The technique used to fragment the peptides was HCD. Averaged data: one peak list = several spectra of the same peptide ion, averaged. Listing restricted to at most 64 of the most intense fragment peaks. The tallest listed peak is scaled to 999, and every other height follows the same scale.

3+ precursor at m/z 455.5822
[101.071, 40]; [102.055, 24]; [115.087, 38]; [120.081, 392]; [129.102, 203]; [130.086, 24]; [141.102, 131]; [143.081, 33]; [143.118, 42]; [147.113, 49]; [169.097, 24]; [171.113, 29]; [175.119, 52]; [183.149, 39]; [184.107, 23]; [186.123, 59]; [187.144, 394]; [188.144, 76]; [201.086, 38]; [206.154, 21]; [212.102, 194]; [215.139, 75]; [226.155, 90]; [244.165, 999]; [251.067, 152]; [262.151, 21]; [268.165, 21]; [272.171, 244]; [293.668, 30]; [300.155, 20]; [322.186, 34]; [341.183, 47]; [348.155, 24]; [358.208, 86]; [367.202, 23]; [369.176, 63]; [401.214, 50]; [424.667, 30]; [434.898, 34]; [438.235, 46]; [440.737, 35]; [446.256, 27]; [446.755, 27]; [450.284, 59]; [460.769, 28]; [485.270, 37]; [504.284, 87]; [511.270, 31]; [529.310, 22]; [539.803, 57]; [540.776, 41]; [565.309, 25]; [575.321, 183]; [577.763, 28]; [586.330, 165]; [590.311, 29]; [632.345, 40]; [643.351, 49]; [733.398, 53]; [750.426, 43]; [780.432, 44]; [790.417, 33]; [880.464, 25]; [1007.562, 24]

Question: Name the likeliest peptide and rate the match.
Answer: K(cam)VAEFFGKEPR 0.95; alternatively (cam)-KVAEFFGKEPR 0.05

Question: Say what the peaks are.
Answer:
ion	m/z
y1	175.119
y2	272.171
y3	401.214
y4	529.310
y5	586.330
y5²⁺	293.668
y6	733.398
y6²⁺	367.202
y7	880.464
y7²⁺	440.737
y9²⁺	540.776
y10²⁺	590.311
b4	485.270
b5	632.345
b2-NH3	268.165
int(VAE)	300.155
int(AEF)	348.155
immonium E	102.055
immonium F	120.081

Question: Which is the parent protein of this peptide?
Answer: Chaperone protein DnaK (dnaK, P0A6Y8), residues 352 to 362.

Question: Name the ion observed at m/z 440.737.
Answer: m/z 440.737 is due to y7²⁺, that is, the last 7 residues (FFGKEPR), charge 2+.

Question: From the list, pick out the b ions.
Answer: b4 and b5.

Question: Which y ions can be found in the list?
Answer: y1, y2, y3, y4, y5, y6, y7, y9 and y10.